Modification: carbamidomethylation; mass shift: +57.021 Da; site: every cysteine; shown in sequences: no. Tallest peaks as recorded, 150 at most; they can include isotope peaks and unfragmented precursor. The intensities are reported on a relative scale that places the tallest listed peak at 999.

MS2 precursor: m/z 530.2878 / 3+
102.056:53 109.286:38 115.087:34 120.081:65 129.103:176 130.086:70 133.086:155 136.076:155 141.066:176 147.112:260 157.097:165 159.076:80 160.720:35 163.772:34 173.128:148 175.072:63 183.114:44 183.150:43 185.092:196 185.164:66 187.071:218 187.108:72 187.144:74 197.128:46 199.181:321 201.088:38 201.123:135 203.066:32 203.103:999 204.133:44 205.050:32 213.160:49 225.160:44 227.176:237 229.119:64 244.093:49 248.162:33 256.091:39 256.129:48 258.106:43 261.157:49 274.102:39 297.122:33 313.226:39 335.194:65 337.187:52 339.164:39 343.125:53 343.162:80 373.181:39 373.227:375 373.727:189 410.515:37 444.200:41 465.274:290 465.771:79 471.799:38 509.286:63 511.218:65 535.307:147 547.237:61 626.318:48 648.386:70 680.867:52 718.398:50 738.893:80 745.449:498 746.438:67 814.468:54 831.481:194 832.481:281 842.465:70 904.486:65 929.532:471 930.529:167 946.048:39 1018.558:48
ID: ADSSSVLPSPLSISTK
Est. probability: 99%
Explained intensity: 41%
Backbone bonds with an ion: 11 of 15
Stretches of unproven order: A1-D2, S4-V6, S12-I13
Interpreted peaks: 129.103 is y1-H2O, 130.086 is y1-NH3, 147.112 is y1, 159.076 is a2, 187.071 is b2, 248.162 is y2, 256.091 is b3-H2O, 274.102 is b3, 335.194 is y3, 343.125 is b4-H2O, 373.227 is y7^2, 373.727 is y7^2 13C, 465.274 is y9^2, 535.307 is y5, 547.237 is b6, 648.386 is y6, 745.449 is y7, 814.468 is y8-H2O, 832.481 is y8, 929.532 is y9, 930.529 is y9 13C

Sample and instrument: Sample from Homo sapiens. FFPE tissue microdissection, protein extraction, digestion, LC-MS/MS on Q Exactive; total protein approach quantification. Experimental condition: material: colorectal tissue, microdissected cells (FFPE); clinical group: adenoma. Digest: trypsin. Fragmentation: HCD.